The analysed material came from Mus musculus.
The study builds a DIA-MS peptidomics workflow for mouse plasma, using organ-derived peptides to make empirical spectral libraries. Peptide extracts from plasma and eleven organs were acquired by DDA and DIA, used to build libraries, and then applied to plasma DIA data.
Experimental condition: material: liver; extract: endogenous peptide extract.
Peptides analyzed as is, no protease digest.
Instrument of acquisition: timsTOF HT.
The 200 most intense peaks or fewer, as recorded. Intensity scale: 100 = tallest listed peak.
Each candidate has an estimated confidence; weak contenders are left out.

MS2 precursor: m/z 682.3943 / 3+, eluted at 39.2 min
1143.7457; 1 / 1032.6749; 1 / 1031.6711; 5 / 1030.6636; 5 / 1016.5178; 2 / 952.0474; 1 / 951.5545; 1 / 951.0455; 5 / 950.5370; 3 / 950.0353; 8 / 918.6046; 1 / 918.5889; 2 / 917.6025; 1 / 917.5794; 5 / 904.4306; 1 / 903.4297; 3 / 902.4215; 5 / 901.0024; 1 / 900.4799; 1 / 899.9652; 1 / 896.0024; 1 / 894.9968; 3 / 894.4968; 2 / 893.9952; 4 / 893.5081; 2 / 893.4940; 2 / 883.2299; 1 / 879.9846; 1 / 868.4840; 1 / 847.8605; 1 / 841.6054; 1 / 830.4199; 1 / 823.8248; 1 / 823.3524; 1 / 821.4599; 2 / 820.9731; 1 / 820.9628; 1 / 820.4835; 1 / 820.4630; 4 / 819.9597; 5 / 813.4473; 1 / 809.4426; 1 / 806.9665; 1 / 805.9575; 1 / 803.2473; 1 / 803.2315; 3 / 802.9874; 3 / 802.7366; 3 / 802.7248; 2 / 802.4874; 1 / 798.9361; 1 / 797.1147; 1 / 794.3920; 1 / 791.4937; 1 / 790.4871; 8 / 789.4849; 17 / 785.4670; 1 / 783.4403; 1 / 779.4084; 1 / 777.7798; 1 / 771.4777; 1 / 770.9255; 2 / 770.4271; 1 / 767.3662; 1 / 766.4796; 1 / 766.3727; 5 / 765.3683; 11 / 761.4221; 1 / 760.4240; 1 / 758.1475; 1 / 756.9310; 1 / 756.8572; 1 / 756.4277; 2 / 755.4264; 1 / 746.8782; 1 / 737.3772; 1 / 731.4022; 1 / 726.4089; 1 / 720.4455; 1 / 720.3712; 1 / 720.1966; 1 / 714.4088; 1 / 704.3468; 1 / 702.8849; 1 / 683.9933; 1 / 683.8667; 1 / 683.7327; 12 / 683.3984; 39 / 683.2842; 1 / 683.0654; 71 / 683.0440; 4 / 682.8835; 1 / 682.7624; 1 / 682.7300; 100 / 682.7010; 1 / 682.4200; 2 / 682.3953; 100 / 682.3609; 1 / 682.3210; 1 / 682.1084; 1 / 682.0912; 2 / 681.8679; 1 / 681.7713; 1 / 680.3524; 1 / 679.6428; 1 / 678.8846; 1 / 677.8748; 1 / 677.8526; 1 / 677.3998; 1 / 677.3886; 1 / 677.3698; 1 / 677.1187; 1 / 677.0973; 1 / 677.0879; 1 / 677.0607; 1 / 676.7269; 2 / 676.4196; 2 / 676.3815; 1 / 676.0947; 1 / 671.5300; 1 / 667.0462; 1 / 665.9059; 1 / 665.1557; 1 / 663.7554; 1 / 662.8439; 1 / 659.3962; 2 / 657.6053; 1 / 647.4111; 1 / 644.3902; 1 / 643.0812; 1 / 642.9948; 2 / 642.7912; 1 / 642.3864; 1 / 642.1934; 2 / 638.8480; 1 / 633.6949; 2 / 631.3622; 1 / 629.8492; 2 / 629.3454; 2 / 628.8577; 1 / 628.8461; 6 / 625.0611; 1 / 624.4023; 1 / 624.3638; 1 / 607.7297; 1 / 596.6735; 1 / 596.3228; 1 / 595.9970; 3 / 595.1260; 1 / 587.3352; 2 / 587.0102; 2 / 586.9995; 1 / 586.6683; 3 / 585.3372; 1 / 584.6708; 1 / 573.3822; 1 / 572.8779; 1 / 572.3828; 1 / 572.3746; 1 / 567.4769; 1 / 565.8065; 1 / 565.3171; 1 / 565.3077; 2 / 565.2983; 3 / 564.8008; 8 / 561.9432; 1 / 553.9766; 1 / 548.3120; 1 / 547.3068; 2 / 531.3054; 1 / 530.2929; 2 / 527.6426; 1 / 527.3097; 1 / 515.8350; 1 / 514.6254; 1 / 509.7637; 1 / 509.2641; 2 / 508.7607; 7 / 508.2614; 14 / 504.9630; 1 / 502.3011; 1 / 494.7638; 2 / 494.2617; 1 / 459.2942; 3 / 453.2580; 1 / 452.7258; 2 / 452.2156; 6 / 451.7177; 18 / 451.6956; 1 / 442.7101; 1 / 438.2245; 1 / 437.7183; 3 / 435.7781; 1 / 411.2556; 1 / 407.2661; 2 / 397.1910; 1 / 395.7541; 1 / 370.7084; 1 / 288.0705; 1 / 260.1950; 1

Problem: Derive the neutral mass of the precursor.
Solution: By the relation M = (m/z − 1.00728) × 3, M is 2044.161 Da.

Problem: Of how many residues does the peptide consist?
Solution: 17 amino acid residues.

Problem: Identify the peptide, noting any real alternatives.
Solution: (+42.01)-SFRFGQHLIKPSVVFLK, probability 0.99

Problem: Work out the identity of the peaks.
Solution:
- y2, 260.1950
- y3, 407.2661
- b7-H2O++, 442.7101
- b7++, 451.7177
- b7++ isotope, 452.2156
- y8++, 459.2942
- b8++, 508.2614
- b8++ isotope, 508.7607
- b8++ 2nd isotope, 509.2641
- b8++ 3rd isotope, 509.7637
- y9++, 515.8350
- int PSVVF, 530.2929
- b9++, 564.8008
- b9++ isotope, 565.2983
- b9++ isotope, 565.3077
- b9++ 2nd isotope, 565.8065
- y10++, 572.3746
- y10++ isotope, 572.8779
- y10++ 2nd isotope, 573.3822
- b10++, 628.8461
- b10++ isotope, 629.3454
- b10++ 2nd isotope, 629.8492
- precursor-H2O+++, 676.3815
- precursor-NH3+++, 676.7269
- precursor-NH3+++ isotope, 677.0607
- b11++, 677.3698
- precursor+++, 682.3953
- precursor+++ isotope, 682.7300
- a6, 737.3772
- b13-H2O++, 761.4221
- b6, 765.3683
- b6 isotope, 766.3727
- b13++, 770.4271
- b13++ isotope, 770.9255
- y7-H2O, 771.4777
- y7, 789.4849
- y7 isotope, 790.4871
- y7 2nd isotope, 791.4937
- b14++, 819.9597
- b14++ isotope, 820.4630
- b14++ 2nd isotope, 820.9628
- b14++ 3rd isotope, 821.4599
- b15++, 893.4940
- b7, 902.4215
- b7 isotope, 903.4297
- b7 2nd isotope, 904.4306
- y8, 917.5794
- y8 isotope, 918.5889
- b16++, 950.0353
- b16++ isotope, 950.5370
- b16++ 2nd isotope, 951.0455
- b16++ 3rd isotope, 951.5545
- y9, 1030.6636
- y9 isotope, 1031.6711
- y9 2nd isotope, 1032.6749
- y10, 1143.7457

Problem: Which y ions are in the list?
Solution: y2, y3, y7, y8, y9 and y10.